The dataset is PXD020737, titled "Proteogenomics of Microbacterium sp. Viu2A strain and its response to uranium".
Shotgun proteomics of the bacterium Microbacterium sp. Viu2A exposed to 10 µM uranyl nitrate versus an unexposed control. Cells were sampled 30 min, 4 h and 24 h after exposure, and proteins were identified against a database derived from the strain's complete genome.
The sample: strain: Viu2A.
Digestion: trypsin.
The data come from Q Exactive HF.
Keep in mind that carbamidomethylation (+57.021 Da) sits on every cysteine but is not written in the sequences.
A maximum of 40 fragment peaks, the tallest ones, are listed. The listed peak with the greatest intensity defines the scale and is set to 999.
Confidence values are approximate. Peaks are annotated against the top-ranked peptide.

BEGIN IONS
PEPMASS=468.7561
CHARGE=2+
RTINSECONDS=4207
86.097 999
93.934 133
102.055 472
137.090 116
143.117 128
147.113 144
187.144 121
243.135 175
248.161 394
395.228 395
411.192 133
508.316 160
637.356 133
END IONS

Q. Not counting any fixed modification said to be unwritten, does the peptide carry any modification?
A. The answer is no.

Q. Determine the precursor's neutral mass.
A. Taking the proton mass 1.00728 off the m/z and then multiplying by 2 gives 935.498 Da.

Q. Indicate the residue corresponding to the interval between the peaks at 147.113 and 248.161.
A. The interval measures 101.048 and matches threonine (T), residue mass 101.048.

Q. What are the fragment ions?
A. 86.10 [imm(L/I)] | 102.06 [a1] | 147.11 [y1] | 243.14 [internal LE] | 248.16 [y2] | 395.23 [y3] | 411.19 [b4-H2O] | 508.32 [y4] | 637.36 [y5]

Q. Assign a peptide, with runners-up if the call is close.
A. EGLEIFTK, near certain

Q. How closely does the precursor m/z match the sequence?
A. Against the calculated m/z of 468.7555, the error is +1.3 ppm.